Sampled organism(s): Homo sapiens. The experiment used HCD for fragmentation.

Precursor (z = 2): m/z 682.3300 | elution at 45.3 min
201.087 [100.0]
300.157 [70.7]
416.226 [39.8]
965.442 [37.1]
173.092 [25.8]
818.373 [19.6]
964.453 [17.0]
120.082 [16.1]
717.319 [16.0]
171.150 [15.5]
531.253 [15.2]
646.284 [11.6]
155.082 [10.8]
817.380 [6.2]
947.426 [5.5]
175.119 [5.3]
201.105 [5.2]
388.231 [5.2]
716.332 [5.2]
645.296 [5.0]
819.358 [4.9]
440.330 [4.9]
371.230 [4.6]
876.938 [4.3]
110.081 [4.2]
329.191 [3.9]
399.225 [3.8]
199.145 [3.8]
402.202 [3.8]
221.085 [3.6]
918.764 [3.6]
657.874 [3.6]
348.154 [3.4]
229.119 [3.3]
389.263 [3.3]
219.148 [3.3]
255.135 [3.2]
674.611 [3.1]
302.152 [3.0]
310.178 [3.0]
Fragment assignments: 175.119 (y1); 329.191 (y3); 416.226 (y4); 531.253 (y5); 646.284 (y6); 717.319 (y7); 818.373 (y8); 965.442 (y9); 201.087 (b2); 300.157 (b3); 399.225 (b4); 947.426 (y9-H2O); 173.092 (a2); 371.230 (a4); 155.082 (int. GP); 171.150 (int. VV-CO); 199.145 (int. VV); 229.119 (int. EV); 120.082 (imm. F)
What it could be: {"AEVVFTAN[Deamidated]DSGPR": 0.99}
Modified residues: deamidation on N8
Formula: C58H90N16O22
Calculated monoisotopic mass: 1362.6416 Da
Precursor mass error: +2.8 ppm
Explained intensity: 80%
Protein: Transthyretin (TTR, P02766)